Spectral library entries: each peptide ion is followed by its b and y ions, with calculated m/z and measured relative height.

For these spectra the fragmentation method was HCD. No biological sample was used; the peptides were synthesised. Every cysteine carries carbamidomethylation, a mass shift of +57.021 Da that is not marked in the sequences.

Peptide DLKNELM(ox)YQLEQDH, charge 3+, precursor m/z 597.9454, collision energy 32
156.0768 1.000 (y1)
229.1183 0.188 (b2)
271.1037 0.323 (y2)
300.6530 0.030 (b5²⁺)
321.1481 0.027 (y5²⁺)
357.1951 0.079 (b6²⁺)
399.1623 0.233 (y3)
430.7128 0.217 (b7²⁺)
471.2562 0.046 (b4)
512.2444 0.039 (b8²⁺)
528.2049 0.466 (y4)
600.2988 0.473 (b5)
641.2889 0.956 (y5)
713.3828 0.381 (b6)
769.3475 0.159 (y6)
782.3590 0.097 (y12²⁺)
860.4182 0.322 (b7)
932.4108 0.302 (y7)
1023.4816 0.047 (b8)
1079.4463 0.028 (y8)
1151.5402 0.040 (b9)

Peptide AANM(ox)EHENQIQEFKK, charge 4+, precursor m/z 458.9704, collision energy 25
143.0815 0.181 (b2)
147.1128 0.036 (y1)
211.6417 0.007 (y3²⁺)
257.1244 0.005 (b3)
275.2078 0.014 (y2)
340.1923 0.021 (y5²⁺)
396.7343 0.041 (y6²⁺)
404.1598 0.007 (b4)
422.2762 0.048 (y3)
434.2263 0.005 (y10³⁺)
457.1771 0.034 (b8²⁺)
460.7636 0.007 (y7²⁺)
477.2405 0.006 (y11³⁺)
517.7851 0.021 (y8²⁺)
521.2064 0.148 (b9²⁺)
526.2523 0.078 (y12³⁺)
551.3188 0.139 (y4)
564.2667 1.000 (y13³⁺)
577.7484 0.016 (b10²⁺)
587.9457 0.582 (y14³⁺)
650.8359 0.039 (y10²⁺)
679.3774 0.279 (y5)
715.3572 0.070 (y11²⁺)
788.8749 0.051 (y12²⁺)
792.4614 0.049 (y6)
845.8963 0.016 (y13²⁺)
913.3469 0.014 (b8)
1041.4054 0.019 (b9)

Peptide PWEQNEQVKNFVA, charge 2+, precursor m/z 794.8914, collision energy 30
189.1234 0.126 (y2)
284.1393 1.000 (b2)
336.1918 0.040 (y3)
413.1819 0.535 (b3)
541.2405 0.360 (b4)
570.2776 0.056 (b9²⁺)
578.3297 0.434 (y5)
627.2991 0.518 (b10²⁺)
655.2834 0.149 (b5)
677.3981 0.116 (y6)
700.8333 0.536 (b11²⁺)
750.3675 0.117 (b12²⁺)
784.3260 0.261 (b6)
805.4567 0.060 (y7)
912.3846 0.400 (b7)
934.4993 0.046 (y8)
1011.4531 0.533 (b8)
1048.5422 0.101 (y9)
1139.5480 0.157 (b9)
1176.6007 0.078 (y10)
1253.5909 0.072 (b10)
1305.6433 0.214 (y11)
1400.6593 0.043 (b11)
1491.7227 0.030 (y12)

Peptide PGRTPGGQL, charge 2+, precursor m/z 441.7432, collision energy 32
132.1019 0.376 (y1)
155.0815 0.062 (b2)
206.6188 0.020 (b4²⁺)
255.1452 0.016 (b5²⁺)
260.1605 0.030 (y2)
283.6559 0.092 (b6²⁺)
311.1826 0.200 (b3)
312.1666 0.234 (b7²⁺)
374.2034 0.006 (y4)
376.1959 0.495 (b8²⁺)
412.2303 0.252 (b4)
471.2562 0.087 (y5)
509.2831 0.042 (b5)
566.3045 0.361 (b6)
572.3038 0.014 (y6)
623.3260 1.000 (b7)
728.4050 0.038 (y7)
751.3846 0.596 (b8)
785.4265 0.326 (y8)

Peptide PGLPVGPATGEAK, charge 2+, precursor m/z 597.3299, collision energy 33
147.1128 0.073 (y1)
155.0815 0.978 (b2)
218.1499 0.084 (y2)
268.1656 0.529 (b3)
337.1794 0.010 (y7²⁺)
347.1925 0.009 (y3)
365.2183 0.092 (b4)
365.6901 0.010 (y8²⁺)
404.2140 0.047 (y4)
415.2243 0.012 (y9²⁺)
463.7507 0.463 (y10²⁺)
505.2617 0.082 (y5)
520.2928 0.075 (y11²⁺)
521.3082 0.027 (b6)
576.2988 0.018 (y6)
673.3515 0.195 (y7)
730.3730 0.584 (y8)
829.4414 0.165 (y9)
926.4942 1.000 (y10)
976.5098 0.014 (b11)
1039.5782 0.019 (y11)
1047.5470 0.009 (b12)
1096.5997 0.070 (y12)

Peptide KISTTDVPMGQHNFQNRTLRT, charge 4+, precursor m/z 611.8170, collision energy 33
120.0655 0.048 (y1)
216.1380 0.006 (y5³⁺)
242.1863 0.076 (b2)
276.1666 0.011 (y2)
323.6740 0.009 (b6²⁺)
329.2183 0.026 (b3)
373.2082 0.009 (b7²⁺)
389.2507 0.011 (y3)
421.7346 0.021 (b8²⁺)
429.5619 0.071 (y10³⁺)
430.2660 0.006 (b4)
444.7541 0.011 (y7²⁺)
472.2481 0.008 (y11³⁺)
490.2984 0.023 (y4)
491.2553 0.055 (y12³⁺)
518.2883 0.037 (y8²⁺)
531.3137 0.018 (b5)
534.9354 0.056 (y13³⁺)
562.2753 0.027 (b15³⁺)
567.2864 0.624 (y14³⁺)
575.3098 0.141 (y9²⁺)
579.7948 0.006 (b11²⁺)
600.3091 0.078 (y15³⁺)
638.6515 0.009 (y16³⁺)
643.8392 0.220 (y10²⁺)
646.3406 0.258 (b6)
672.3340 0.013 (y17³⁺)
706.0166 0.011 (y18³⁺)
707.8685 0.062 (y11²⁺)
723.7005 0.009 (b19³⁺)
735.0273 0.016 (y19³⁺)
736.3793 0.398 (y12²⁺)
745.4091 0.165 (b7)
801.8995 0.250 (y13²⁺)
842.9092 0.059 (b15²⁺)
850.4259 1.000 (y14²⁺)
899.9601 0.075 (y15²⁺)
957.4736 0.074 (y16²⁺)
1007.9974 0.060 (y17²⁺)
1058.5212 0.022 (y18²⁺)
1102.0372 0.019 (y19²⁺)

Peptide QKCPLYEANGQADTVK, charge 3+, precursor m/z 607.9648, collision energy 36
147.1128 0.613 (y1)
246.1812 0.206 (y2)
257.1608 0.279 (b2)
347.2289 0.545 (y3)
417.1915 0.292 (b3)
462.2558 0.522 (y4)
533.2930 0.898 (y5)
627.3283 0.101 (b5)
661.3515 0.249 (y6)
718.3730 1.000 (y7)
832.4159 0.896 (y8)
903.4531 0.963 (y9)
1032.4956 0.306 (y10)

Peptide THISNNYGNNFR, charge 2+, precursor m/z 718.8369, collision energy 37
175.1190 0.103 (y1)
239.1139 1.000 (b2)
322.1874 0.041 (y2)
352.1979 0.211 (b3)
550.2732 0.031 (y4)
607.2947 0.075 (y5)
668.3130 0.020 (y11²⁺)
770.3580 0.110 (y6)
884.4009 0.073 (y7)
998.4438 0.125 (y8)
1085.4760 0.664 (y9)
1198.5599 0.491 (y10)

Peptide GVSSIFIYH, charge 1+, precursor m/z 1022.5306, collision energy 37
156.0768 1.000 (y1)
157.0972 0.143 (b2)
244.1292 0.064 (b3)
319.1401 0.468 (y2)
331.1612 0.063 (b4)
432.2242 0.061 (y3)
579.2925 0.069 (y4)

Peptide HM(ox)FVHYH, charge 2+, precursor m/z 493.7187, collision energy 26
156.0768 1.000 (y1)
285.1016 0.188 (b2)
319.1401 0.344 (y2)
334.6523 0.105 (b5²⁺)
416.1840 0.042 (b6²⁺)
425.1892 0.231 (y6²⁺)
432.1700 0.036 (b3)
456.1990 0.109 (y3)
531.2384 0.146 (b4)
555.2674 0.046 (y4)
668.2973 0.280 (b5)
702.3358 0.295 (y5)
831.3607 0.498 (b6)
849.3712 0.356 (y6)

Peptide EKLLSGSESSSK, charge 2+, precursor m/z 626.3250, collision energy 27
147.1128 0.037 (y1)
234.1448 0.035 (y2)
258.1448 0.211 (b2)
321.1768 0.042 (y3)
371.2289 0.501 (b3)
408.2089 0.098 (y4)
484.3130 0.191 (b4)
497.7562 0.016 (y10²⁺)
537.2515 0.030 (y5)
561.8037 0.208 (y11²⁺)
571.3450 0.060 (b5)
624.2835 0.074 (y6)
628.3665 0.007 (b6)
681.3050 0.397 (y7)
768.3370 1.000 (y8)
844.4411 0.018 (b8)
881.4211 0.786 (y9)
931.4731 0.010 (b9)
994.5051 0.827 (y10)
1018.5051 0.008 (b10)
1105.5371 0.018 (b11)

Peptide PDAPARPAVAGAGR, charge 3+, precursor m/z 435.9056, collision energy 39
175.1190 0.326 (y1)
213.0870 0.527 (b2)
232.1404 0.033 (y2)
284.1241 0.074 (b3)
303.1775 0.035 (y3)
349.7008 0.038 (y8²⁺)
360.1990 0.143 (y4)
427.7514 0.047 (y9²⁺)
431.2361 0.149 (y5)
463.2700 0.075 (y10²⁺)
511.7963 0.518 (y11²⁺)
530.3045 0.064 (y6)
547.3149 1.000 (y12²⁺)
601.3416 0.057 (y7)
604.8284 0.570 (y13²⁺)
698.3944 0.644 (y8)